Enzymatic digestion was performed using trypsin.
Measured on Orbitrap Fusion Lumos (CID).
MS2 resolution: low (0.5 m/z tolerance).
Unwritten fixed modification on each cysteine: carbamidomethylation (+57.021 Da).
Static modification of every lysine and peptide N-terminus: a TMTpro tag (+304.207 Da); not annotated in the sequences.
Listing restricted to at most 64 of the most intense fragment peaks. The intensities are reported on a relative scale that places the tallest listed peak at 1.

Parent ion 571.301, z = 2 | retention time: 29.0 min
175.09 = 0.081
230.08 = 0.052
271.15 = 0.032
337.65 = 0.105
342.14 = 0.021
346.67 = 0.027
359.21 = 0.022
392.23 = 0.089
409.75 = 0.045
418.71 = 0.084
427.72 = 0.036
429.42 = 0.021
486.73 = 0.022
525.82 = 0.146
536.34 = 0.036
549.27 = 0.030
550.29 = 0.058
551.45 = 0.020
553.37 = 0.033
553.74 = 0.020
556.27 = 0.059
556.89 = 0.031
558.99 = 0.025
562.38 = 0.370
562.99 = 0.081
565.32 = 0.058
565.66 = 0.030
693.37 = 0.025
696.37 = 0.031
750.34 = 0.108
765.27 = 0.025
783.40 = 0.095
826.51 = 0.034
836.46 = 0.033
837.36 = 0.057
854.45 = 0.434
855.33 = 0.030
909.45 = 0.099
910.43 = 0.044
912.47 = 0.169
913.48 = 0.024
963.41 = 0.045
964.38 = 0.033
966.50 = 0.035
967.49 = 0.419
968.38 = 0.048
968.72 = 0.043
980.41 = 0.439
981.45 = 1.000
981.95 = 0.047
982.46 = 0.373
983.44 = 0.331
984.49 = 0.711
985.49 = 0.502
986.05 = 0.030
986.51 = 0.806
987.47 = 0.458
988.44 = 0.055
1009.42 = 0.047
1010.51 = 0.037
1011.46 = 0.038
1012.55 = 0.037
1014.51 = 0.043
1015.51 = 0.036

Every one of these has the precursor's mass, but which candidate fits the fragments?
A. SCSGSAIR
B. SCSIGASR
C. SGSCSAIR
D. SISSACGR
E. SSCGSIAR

Chosen: C (SGSCSAIR).

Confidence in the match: 99%
Fragment matches: 175.09 = y1 +R | 359.21 = y3 +AI | 693.37 = y6 +SCS | 750.34 = y7 +G | 392.23 = b1 +S | 536.34 = b3 +GS | 696.37 = b4 +C | 783.40 = b5 +S | 854.45 = b6 +A | 967.49 = b7 +I | 271.15 = y2-NH3 | 342.14 = y3-NH3 | 765.27 = b5-H2O | 836.46 = b6-H2O | 562.38 = prec-H2O++ | 855.33 = b6 isotope | 968.38 = b7 isotope